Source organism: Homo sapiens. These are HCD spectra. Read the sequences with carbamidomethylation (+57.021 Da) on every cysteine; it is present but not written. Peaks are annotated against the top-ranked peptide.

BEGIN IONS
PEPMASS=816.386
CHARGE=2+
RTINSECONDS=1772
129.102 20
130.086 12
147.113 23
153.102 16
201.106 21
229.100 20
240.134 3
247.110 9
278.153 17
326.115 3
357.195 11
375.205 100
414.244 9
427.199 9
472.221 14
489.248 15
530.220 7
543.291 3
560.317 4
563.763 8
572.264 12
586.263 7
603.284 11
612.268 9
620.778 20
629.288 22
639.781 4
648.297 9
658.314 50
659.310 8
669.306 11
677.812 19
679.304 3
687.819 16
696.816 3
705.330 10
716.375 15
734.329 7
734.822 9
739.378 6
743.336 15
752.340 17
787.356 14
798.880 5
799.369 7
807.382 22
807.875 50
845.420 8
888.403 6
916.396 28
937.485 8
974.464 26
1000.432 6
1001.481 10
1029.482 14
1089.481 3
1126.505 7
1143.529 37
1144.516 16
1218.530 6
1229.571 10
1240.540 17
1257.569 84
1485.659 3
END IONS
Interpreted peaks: y1-18 at 129.102, y1-17 at 130.086, y1 at 147.113, int. PM-28 at 201.106, int. PM at 229.100, b2-18 at 240.134, y2 at 278.153, y3-18 at 357.195, y3 at 375.205, b3 at 414.244, y4-17 at 472.221, y4 at 489.248, int. ERED at 530.220, b4 at 543.291, b9^2 at 572.264, y5-17 at 586.263, y5 at 603.284, b10-17^2 at 620.778, b10^2 at 629.288, b5 at 658.314, b11-17^2 at 669.306, b11^2 at 677.812, y11-17^2 at 679.304, y11^2 at 687.819, y6 at 716.375, b12-18^2 at 734.329, b12-17^2 at 734.822, b12^2 at 743.336, y12^2 at 752.340, b6 at 787.356, p-18^2 at 807.382, p-17^2 at 807.875, y7 at 845.420, a7 at 888.403, b7 at 916.396, y8 at 974.464, a8 at 1001.481, b8 at 1029.482, y9 at 1089.481, b9-17 at 1126.505, b9 at 1143.529, y10 at 1218.530, a10 at 1229.571, b10-17 at 1240.540, b10 at 1257.569, b12 at 1485.659
Top hit: KEREDEELNNPMK
ID confidence: 99%
Modifications: none
Formula: C66H110N20O26S
Monoisotopic mass: 1630.7621 Da
Intensity explained: 86%
Backbone bonds with an ion: 12 of 12
Species: Homo sapiens
Measured neutral mass: 1630.757 Da